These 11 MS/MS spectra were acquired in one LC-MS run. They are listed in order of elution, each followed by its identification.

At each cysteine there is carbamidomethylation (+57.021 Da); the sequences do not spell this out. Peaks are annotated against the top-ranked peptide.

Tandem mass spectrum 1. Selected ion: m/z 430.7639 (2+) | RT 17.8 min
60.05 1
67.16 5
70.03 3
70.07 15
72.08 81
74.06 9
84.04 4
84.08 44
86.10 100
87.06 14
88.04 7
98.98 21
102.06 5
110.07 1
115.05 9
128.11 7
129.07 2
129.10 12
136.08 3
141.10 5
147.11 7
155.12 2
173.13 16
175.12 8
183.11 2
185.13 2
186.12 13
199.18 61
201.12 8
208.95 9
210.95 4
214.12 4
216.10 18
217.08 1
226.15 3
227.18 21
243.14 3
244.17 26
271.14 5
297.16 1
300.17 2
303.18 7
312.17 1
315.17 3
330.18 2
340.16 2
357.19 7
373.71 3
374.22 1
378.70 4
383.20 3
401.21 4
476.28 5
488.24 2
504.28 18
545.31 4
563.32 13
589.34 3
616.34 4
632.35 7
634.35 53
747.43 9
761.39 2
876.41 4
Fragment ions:
60.05 S immonium
84.08 K-NH3 immonium
86.10 L/I immonium
129.10 y(1)-H2O
147.11 y(1)
199.18 a(2)
227.18 b(2)
374.22 y(6)^2
383.20 int(ASK(gg)-H2O)
401.21 int(ASK(gg))
476.28 y(3)
488.24 int(ASK(gg)S)
563.32 y(4)
616.34 y(5)-H2O
634.35 y(5)
747.43 y(6)
Matches:
- LLASK(gg)SK [98%]
Monoisotopic mass: 859.5127 Da; Explained intensity: 47%

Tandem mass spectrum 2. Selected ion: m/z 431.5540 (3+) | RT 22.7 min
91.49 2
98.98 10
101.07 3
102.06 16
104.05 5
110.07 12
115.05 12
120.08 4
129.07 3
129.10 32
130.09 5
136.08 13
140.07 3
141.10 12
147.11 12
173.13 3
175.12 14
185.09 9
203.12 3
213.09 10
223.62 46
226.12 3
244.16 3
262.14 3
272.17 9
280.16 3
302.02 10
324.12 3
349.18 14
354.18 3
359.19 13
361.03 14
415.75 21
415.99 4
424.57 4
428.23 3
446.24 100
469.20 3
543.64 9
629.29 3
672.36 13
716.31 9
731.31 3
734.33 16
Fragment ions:
102.06 E immonium
175.12 y(1)
185.09 int(PS)
223.62 y(4)^2
280.16 y(5)^2
349.18 y(3)
428.23 y(4)-H2O
446.24 y(4)
629.29 b(5)-H2O
716.31 b(6)-H2O
734.33 b(6)
Matches:
- SK(gg)SETSLPSSR [90%]
Monoisotopic mass: 1291.6368 Da; Explained intensity: 47%; Protein: N-acetyllactosaminide alpha-1,3-galactosyltransferase (Ggta1, P23336); Organism: Mus musculus

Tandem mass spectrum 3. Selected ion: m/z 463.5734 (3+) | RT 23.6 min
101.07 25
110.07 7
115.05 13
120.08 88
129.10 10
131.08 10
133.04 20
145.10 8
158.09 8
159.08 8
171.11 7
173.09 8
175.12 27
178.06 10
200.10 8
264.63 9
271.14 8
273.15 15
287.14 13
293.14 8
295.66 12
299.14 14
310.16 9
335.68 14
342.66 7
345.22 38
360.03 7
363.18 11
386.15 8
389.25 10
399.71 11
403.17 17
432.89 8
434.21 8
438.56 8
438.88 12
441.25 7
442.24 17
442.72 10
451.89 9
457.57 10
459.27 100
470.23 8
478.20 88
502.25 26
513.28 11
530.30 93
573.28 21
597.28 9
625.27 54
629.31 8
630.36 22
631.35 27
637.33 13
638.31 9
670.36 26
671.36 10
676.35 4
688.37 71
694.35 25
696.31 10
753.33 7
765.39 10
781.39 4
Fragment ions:
101.07 Q immonium
131.08 int(GT-CO)
133.04 a(1)
145.10 int(TA-CO)
158.09 y(1)-NH3
159.08 int(GT)
171.11 int(VA)
173.09 int(TA)
175.12 y(1)
200.10 int(AQ)
287.14 b(4)^2
335.68 y(7)-H2O^2
342.66 b(5)-NH3^2
345.22 y(3)
386.15 b(2)-NH3
399.71 y(8)-H2O^2
403.17 b(2)
442.24 y(4)-NH3
457.57 prec-H2O^3
459.27 y(4)
502.25 b(3)
513.28 y(5)-NH3
530.30 y(5)
573.28 b(4)
631.35 y(6)
670.36 y(7)-H2O
688.37 y(7)
Matches:
- CK(gg)VAQGTANGIR [99%]
Monoisotopic mass: 1387.6990 Da; Explained intensity: 53%; Protein: Interleukin-1 receptor-associated kinase 4 (Irak4, Q8R4K2); Organism: Mus musculus

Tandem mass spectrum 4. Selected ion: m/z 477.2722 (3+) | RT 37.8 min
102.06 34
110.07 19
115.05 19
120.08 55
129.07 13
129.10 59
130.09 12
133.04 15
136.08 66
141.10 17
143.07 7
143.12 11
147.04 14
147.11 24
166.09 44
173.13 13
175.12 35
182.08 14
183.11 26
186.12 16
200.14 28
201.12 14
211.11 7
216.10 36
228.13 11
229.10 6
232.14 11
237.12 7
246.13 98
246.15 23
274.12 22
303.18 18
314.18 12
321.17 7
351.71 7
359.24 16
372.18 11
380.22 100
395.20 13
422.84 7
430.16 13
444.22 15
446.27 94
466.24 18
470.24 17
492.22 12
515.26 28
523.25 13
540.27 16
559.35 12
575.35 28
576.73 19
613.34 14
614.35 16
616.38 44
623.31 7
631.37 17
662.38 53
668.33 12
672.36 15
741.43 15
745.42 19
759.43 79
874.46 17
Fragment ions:
129.10 y(1)-H2O
130.09 y(1)-NH3
147.11 y(1)
216.10 b(2)
380.22 y(6)^2
540.27 b(6)-H2O
575.35 y(4)
662.38 y(5)
741.43 y(6)-H2O
759.43 y(6)
Matches:
- TNLATGLPSSK(gg)VK [90%]
Monoisotopic mass: 1428.7936 Da; Explained intensity: 27%; Protein: Transmembrane protein 230 (Tmem230, Q8CIB6); Organism: Mus musculus

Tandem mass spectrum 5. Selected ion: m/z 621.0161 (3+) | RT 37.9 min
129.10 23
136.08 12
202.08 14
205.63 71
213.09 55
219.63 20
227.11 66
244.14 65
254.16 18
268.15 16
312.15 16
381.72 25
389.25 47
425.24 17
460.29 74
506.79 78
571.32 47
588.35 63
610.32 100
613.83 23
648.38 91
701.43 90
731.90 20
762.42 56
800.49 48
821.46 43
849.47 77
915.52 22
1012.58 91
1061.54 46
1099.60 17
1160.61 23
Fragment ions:
129.10 y(1)-H2O
202.08 int(NS)
213.09 int(PD)
219.63 b(4)^2
227.11 b(2)-NH3
244.14 b(2)
268.15 b(5)^2
312.15 int(PDV)
381.72 b(7)^2
389.25 y(2)
425.24 b(8)^2
460.29 y(3)
506.79 y(8)^2
571.32 y(4)-NH3
588.35 y(4)
648.38 b(6)
701.43 y(5)
762.42 b(7)
800.49 y(6)
821.46 a(8)
849.47 b(8)
915.52 y(7)
1012.58 y(8)
1061.54 b(10)
1099.60 y(9)
1160.61 b(11)
Matches:
- SRPPPINSPDVLQAK(gg)K [99%]
Monoisotopic mass: 1860.0217 Da; Explained intensity: 83%; Protein: Protein mono-ADP-ribosyltransferase PARP3 (Parp3, Q3ULW8); Organism: Mus musculus

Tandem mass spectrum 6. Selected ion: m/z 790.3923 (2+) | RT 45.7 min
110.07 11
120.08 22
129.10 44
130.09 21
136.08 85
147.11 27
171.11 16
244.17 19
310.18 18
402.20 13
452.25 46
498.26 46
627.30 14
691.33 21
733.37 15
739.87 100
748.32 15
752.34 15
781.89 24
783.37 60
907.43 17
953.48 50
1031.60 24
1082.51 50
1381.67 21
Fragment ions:
120.08 F immonium
129.10 y(1)-H2O
130.09 y(1)-NH3
147.11 y(1)
171.11 a(2)
452.25 y(4)
498.26 b(4)
627.30 b(5)
691.33 y(12)^2
739.87 y(13)^2
781.89 prec-NH3^2
783.37 y(7)
953.48 y(9)
1082.51 y(10)
1381.67 y(12)
Matches:
- TPGK(gg)EAVAMESFAK [99%]
Monoisotopic mass: 1578.7712 Da; Explained intensity: 71%; Protein: T-complex protein 1 subunit beta (Cct2, P80314); Organism: Mus musculus

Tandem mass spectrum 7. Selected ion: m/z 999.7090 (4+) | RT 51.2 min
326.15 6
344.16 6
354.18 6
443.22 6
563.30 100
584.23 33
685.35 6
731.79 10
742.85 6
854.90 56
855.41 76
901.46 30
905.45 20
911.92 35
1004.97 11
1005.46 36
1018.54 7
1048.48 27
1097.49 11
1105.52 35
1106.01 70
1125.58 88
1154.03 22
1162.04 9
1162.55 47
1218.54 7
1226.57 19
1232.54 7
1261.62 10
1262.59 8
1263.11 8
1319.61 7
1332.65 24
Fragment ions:
326.15 b(4)-H2O
344.16 b(4)
443.22 b(5)
563.30 y(9)^2
584.23 int(PQNED)
685.35 b(6)
854.90 y(14)^2
855.41 y(14)^2+i
911.92 y(15)^2
1004.97 y(16)^2
1048.48 y(17)^2
1105.52 y(18)^2
1125.58 y(9)
1162.04 y(19)^2
1226.57 y(20)^2
Matches:
- ANASVK(gg)NTQSEDNAELNSWNPQNEDPPRELCTPR [90%]
Monoisotopic mass: 3994.8100 Da; Explained intensity: 60%; Protein: Leukocyte immunoglobulin-like receptor subfamily B member 4B (Lilrb4b, Q61450); Organism: Mus musculus

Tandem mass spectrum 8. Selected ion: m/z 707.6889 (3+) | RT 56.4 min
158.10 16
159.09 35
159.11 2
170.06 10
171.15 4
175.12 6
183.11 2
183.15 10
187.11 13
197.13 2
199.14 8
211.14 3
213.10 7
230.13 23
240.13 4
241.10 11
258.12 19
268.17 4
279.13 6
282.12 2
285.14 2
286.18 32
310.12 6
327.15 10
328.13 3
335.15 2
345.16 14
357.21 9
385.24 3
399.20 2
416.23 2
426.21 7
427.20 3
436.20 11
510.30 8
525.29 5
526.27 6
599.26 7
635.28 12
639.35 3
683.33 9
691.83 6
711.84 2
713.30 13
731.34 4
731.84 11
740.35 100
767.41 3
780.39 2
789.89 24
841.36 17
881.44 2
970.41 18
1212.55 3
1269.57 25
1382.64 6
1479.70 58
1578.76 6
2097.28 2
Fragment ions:
159.09 W immonium
159.11 int(SV-CO)
171.15 int(VV-CO)
175.12 y(1)
183.15 int(PL-CO)
187.11 int(SV)
197.13 int(VP)
199.14 int(VV)
211.14 int(PL)
230.13 a(2)
258.12 b(2)
268.17 int(PLG)
286.18 int(SVV)
327.15 b(3)-H2O
335.15 y(2)
345.16 b(3)
357.21 int(ASVV)
385.24 int(SVVV)
426.21 b(4)-H2O
436.20 y(3)
510.30 int(PLGK(gg))
525.29 b(5)-H2O
599.26 y(4)
635.28 y(9)^2
639.35 int(PLGK(gg)E)
691.83 y(10)^2
713.30 y(5)
731.84 y(11)-NH3^2
740.35 y(11)^2
767.41 int(PLGK(gg)EQ)
789.89 y(12)^2
841.36 y(6)
970.41 y(7)
1212.55 y(8)
1269.57 y(9)
1382.64 y(10)
1479.70 y(11)
1578.76 y(12)
Matches:
- WASVVVPLGK(gg)EQNYTCR [99%]
Monoisotopic mass: 2120.0473 Da; Explained intensity: 84%

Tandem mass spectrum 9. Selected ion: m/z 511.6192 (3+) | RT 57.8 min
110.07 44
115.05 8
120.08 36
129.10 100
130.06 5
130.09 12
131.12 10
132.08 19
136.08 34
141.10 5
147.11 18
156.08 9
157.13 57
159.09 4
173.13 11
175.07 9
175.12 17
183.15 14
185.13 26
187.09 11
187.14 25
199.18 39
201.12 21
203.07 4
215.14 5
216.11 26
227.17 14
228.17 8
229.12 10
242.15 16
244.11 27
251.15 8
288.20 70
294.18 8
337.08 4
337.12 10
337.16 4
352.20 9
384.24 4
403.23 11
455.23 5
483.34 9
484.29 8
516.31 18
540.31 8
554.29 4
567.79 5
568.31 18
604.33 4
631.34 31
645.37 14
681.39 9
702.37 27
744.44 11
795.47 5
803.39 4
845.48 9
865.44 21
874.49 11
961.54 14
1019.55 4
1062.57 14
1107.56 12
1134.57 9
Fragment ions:
136.08 Y immonium
157.13 a(2)
175.12 y(1)
185.13 b(2)
288.20 y(2)
403.23 y(3)
484.29 int(LQK(gg))
516.31 y(4)
554.29 y(8)^2
631.34 y(5)
702.37 y(6)
865.44 y(7)
1107.56 y(8)
Matches:
- ALLQK(gg)YADIDIR [99%]
Monoisotopic mass: 1531.8358 Da; Explained intensity: 32%

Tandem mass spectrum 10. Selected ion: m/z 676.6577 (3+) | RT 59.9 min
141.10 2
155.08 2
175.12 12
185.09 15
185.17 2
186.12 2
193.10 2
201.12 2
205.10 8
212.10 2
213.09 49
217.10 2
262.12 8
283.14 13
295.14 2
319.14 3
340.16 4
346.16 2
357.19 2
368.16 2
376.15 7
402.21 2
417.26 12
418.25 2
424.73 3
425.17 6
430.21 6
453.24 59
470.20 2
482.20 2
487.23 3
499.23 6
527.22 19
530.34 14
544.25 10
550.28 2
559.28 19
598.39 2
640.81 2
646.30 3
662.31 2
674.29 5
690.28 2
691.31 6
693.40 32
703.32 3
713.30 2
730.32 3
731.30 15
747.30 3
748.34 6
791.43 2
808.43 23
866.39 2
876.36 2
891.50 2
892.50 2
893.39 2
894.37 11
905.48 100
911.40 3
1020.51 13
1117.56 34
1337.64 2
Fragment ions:
155.08 int(GP)
175.12 y(1)
185.09 int(PD-CO)
205.10 b(2)
212.10 int(GGP)
213.09 int(PD)
262.12 b(3)
283.14 int(PAN)
319.14 int(NFG)
340.16 int(GPAN)
368.16 int(FGY)
376.15 int(YPD)
402.21 a(5)
417.26 y(2)
425.17 int(PDPD)
430.21 b(5)
453.24 y(6)^2
482.20 int(NFGY)
487.23 int(PANFG)
527.22 b(6)-NH3
530.34 y(3)
544.25 b(6)
550.28 y(8)-H2O^2
559.28 y(8)^2
640.81 y(9)^2
674.29 b(7)-NH3
691.31 b(7)
693.40 y(4)
730.32 b(8)-H2O
748.34 b(8)
808.43 y(5)
893.39 b(9)-H2O
894.37 b(9)-NH3
905.48 y(6)
911.40 b(9)
1020.51 y(7)
1117.56 y(8)
1337.64 y(10)
Matches:
- FGGPANFGYPDPDYLK(gg)R [99%]
Monoisotopic mass: 2026.9537 Da; Explained intensity: 88%; Protein: E3 ubiquitin-protein ligase DTX3L (Dtx3l, Q3UIR3); Organism: Mus musculus

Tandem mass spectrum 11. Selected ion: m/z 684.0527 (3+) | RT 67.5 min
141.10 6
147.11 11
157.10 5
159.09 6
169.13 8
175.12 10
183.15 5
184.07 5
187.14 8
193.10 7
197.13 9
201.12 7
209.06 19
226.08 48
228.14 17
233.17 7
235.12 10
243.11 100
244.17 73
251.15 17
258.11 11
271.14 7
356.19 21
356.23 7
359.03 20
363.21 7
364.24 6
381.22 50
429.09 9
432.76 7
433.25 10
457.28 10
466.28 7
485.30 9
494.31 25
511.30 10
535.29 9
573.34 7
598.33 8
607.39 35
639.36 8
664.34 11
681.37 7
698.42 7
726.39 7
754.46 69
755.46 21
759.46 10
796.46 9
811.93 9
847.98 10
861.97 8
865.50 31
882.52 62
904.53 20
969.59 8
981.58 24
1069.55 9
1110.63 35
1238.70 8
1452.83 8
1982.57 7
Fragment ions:
147.11 y(1)
226.08 b(2)-NH3
228.14 int(VQ)
235.12 int(HP)
243.11 b(2)
244.17 y(2)
251.15 int(LH)
258.11 int(QE)
356.19 b(3)
356.23 int(LK(gg))
363.21 y(3)-H2O
364.24 int(LLH)
381.22 y(3)
433.25 y(7)-NH3^2
457.28 int(LK(gg)T)
494.31 y(4)
511.30 int(FLLH)
535.29 b(8)^2
598.33 b(4)
607.39 y(5)
681.37 b(5)-H2O
754.46 y(6)
847.98 y(13)^2
865.50 y(7)-NH3
882.52 y(7)
904.53 y(14)^2
981.58 y(8)
1069.55 b(8)
1110.63 y(9)
1238.70 y(10)
1452.83 y(12)
Matches:
- NQLK(gg)TLQEVQFLLHPK [99%]
Monoisotopic mass: 2049.1371 Da; Explained intensity: 74%; Protein: Protein mono-ADP-ribosyltransferase PARP14 (Parp14, Q2EMV9); Organism: Mus musculus

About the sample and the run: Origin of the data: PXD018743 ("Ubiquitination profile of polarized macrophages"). The sample is from Mus musculus. Sample details: material: macrophages; treatment: lipopolysaccharide; extract: K-ε-GG ubiquitin remnant peptide enrichment. The sample was digested using trypsin. Setup: Q Exactive, HCD.